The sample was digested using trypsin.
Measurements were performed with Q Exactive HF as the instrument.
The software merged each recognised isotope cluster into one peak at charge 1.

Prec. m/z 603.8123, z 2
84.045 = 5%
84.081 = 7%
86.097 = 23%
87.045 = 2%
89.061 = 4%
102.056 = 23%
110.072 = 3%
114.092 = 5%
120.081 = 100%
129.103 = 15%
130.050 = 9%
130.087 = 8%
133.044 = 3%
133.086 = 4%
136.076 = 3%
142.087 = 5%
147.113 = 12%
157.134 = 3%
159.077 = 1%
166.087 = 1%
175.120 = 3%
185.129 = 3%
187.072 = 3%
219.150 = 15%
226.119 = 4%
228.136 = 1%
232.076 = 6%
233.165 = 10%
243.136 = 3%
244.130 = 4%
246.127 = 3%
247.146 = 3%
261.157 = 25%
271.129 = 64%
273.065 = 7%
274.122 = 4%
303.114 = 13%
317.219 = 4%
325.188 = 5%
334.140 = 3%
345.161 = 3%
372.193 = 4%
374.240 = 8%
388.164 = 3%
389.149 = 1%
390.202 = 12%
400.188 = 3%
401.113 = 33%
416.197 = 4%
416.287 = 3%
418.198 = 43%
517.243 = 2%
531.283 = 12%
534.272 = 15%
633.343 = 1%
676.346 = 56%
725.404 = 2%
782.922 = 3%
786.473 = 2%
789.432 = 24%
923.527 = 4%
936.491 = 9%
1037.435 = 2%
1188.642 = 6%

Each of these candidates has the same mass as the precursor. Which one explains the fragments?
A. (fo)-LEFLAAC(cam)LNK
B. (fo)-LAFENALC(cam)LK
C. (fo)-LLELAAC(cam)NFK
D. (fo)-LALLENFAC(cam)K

Best fit: A

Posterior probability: 0.90
Matched peaks: 147.113 -> y1 | 261.157 -> y2 | 374.240 -> y3 | 534.272 -> y4 | 676.346 -> y6 | 789.432 -> y7 | 936.491 -> y8 | 142.087 -> b1 | 271.129 -> b2 | 418.198 -> b3 | 531.283 -> b4 | 129.103 -> y1-H2O | 130.087 -> y1-NH3 | 244.130 -> y2-NH3 | 517.243 -> y4-NH3 | 400.188 -> b3-H2O | 114.092 -> a1 | 243.136 -> a2 | 390.202 -> a3 | 157.134 -> LA-CO internal | 185.129 -> LA internal | 228.136 -> LN internal | 232.076 -> AC(cam) internal | 246.127 -> C(cam)L-CO internal | 274.122 -> C(cam)L internal | 303.114 -> AAC(cam) internal | 345.161 -> AC(cam)L internal | 388.164 -> C(cam)LN internal | 416.197 -> LAAC(cam) internal | 84.045 -> Imm-E-H2O | 84.081 -> Imm-K-NH3 | 86.097 -> Imm-L/I | 102.056 -> Imm-E | 120.081 -> Imm-F | 133.044 -> Imm-C(cam)